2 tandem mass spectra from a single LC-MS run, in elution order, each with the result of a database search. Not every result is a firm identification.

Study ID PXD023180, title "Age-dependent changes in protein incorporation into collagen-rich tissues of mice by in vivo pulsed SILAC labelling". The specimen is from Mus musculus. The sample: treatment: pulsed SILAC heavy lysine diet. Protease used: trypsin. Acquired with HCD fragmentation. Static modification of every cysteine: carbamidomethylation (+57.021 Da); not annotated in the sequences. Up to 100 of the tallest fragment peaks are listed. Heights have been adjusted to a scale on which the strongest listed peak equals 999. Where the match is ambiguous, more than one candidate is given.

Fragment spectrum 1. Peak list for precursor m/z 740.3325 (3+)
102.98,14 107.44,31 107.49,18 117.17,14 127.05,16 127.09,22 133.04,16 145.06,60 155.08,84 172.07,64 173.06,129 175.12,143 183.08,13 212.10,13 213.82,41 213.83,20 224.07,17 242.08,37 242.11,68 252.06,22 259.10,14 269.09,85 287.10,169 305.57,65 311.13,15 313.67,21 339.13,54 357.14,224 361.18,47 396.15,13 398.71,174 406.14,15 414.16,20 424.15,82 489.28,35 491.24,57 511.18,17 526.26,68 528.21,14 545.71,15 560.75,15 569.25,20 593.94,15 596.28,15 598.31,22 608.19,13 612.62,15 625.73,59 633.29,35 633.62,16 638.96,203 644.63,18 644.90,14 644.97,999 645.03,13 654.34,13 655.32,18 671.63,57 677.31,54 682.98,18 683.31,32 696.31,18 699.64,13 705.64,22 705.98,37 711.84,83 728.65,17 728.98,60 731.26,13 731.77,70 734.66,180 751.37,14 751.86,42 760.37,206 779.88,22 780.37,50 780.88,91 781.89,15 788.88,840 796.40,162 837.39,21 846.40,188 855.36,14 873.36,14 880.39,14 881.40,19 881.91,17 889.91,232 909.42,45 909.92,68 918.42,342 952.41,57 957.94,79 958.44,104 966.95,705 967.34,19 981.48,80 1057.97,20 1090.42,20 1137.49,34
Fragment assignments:
ion	m/z
y1	175.12
y3	361.18
y4	489.28
y5++	313.67
y7	796.40
y7++	398.71
y9	981.48
y9++	491.24
y12++	655.32
y13++	711.84
y14++	760.37
y15++	788.88
y16++	846.40
y17++	889.91
y18++	918.42
y19++	966.95
y19+++	644.97
y20+++	682.98
b2	173.06
b3	287.10
b6	528.21
y14-H2O++	751.37
y14-NH3++	751.86
y15-H2O++	779.88
y15-NH3++	780.37
y16-H2O++	837.39
y17-NH3++	881.40
y18-H2O++	909.42
y18-NH3++	909.92
y19-H2O++	957.94
y19-NH3++	958.44
b3-H2O	269.09
b5-NH3	424.15
b6-NH3	511.18
a2	145.06
a3	259.10
parent-NH3+++	734.66
int(PG-CO)	127.09
int(PG)	155.08
int(GN)	172.07
int(NP)	212.10
int(QP[+15.9949])	242.11
int(PGSD)	357.14
int(DGQP[+15.9949])	414.16
int(PP[+15.9949]GRDG)	596.28
y20+++ iso1	683.31
y15-NH3++ iso1	780.88
What it could be:
1) DGNPGSDGPP[+15.9949]GRDGQP[+15.9949]GHKGER | 75%

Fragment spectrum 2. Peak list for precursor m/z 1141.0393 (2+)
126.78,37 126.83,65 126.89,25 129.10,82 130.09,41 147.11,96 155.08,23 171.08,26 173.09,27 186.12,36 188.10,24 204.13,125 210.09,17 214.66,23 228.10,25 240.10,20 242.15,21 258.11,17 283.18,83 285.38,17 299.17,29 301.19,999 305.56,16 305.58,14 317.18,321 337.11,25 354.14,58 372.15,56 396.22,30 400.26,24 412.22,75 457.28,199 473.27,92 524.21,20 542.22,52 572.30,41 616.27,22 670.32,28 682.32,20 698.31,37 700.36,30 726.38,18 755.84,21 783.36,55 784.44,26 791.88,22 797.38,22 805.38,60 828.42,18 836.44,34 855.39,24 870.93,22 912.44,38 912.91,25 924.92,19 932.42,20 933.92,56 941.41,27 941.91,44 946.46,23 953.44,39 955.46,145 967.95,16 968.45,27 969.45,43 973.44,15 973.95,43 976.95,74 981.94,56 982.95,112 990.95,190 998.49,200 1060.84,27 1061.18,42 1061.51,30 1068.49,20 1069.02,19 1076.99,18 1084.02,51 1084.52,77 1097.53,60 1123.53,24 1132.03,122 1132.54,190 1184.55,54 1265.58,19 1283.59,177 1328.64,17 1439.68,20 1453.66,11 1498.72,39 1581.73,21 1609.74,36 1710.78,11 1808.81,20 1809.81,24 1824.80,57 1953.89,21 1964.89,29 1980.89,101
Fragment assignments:
ion	m/z
y1	147.11
y2	204.13
y3	301.19
y4	400.26
y5	457.28
y6	572.30
y8	700.36
y10	828.42
y12	998.49
y14	1184.55
y17	1498.72
y21++	955.46
y24++	1084.02
b3	228.10
b5	372.15
b7	542.22
b9	783.36
b12	1097.53
b14	1283.59
b16	1453.66
b17++	755.84
b18	1581.73
b20++	855.39
b21	1824.80
b21++	912.91
b22++	941.41
b23	1980.89
b23++	990.95
y1-H2O	129.10
y1-NH3	130.09
y2-H2O	186.12
y3-H2O	283.18
y21-H2O++	946.46
b3-H2O	210.09
b5-H2O	354.14
b7-H2O	524.21
b14-H2O	1265.58
b22-H2O++	932.42
b23-H2O++	981.94
parent-H2O++	1132.03
parent-NH3++	1132.54
int(PG)	155.08
int(GP[+15.9949])	171.08
int(P[+15.9949]GS-H2O)	240.10
int(P[+15.9949]K)	242.15
int(P[+15.9949]GS)	258.11
int(GP[+15.9949]K)	299.17
int(P[+15.9949]GP[+15.9949]K)	412.22
b22++ iso1	941.91
y24++ iso1	1084.52
What it could be:
1) GGP[+15.9949]GSP[+15.9949]GP[+15.9949]KGEKGEP[+15.9949]GGAGADGVPGK | 75%